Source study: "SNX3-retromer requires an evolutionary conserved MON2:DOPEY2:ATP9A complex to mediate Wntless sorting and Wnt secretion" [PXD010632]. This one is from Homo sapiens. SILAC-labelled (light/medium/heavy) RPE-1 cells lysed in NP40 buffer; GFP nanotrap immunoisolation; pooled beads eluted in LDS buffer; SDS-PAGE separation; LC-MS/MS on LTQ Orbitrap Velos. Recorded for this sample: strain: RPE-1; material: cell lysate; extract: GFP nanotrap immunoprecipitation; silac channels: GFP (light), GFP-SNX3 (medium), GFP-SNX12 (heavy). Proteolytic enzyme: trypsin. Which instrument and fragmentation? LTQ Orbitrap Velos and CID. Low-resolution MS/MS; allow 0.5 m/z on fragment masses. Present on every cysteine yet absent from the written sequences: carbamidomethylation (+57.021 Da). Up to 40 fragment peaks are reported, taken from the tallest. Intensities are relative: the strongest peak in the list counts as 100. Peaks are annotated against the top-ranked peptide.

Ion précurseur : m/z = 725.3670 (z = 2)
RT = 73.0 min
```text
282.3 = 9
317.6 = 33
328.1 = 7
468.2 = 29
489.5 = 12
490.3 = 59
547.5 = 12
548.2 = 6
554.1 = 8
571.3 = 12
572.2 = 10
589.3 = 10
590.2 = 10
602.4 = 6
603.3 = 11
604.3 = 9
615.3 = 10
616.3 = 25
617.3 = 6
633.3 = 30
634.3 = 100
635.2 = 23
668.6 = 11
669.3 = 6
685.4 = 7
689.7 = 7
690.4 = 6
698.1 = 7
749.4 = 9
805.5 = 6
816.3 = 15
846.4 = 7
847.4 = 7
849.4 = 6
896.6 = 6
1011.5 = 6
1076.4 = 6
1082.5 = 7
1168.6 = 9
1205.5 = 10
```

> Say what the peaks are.
282.3 y(2) +PR[+10.0083] | 634.3 y(4) +WR[+10.0083] | 749.4 y(5) +D | 490.3 y(7)²⁺ +TE | 548.2 y(8)²⁺ +D | 816.3 b(7) | 1168.6 b(9) +WR[+10.0083] | 633.3 b(10)²⁺ +P | 616.3 y(4)-H2O | 1076.4 y(8)-H2O | 1205.5 y(9)-H2O | 603.3 y(9)-H2O²⁺ | 554.1 b(5)-H2O | 328.1 a(3) | 635.2 y(4)+i

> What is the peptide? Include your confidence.
- LIEDTEDWR[+10.0083]PR[+10.0083] 99%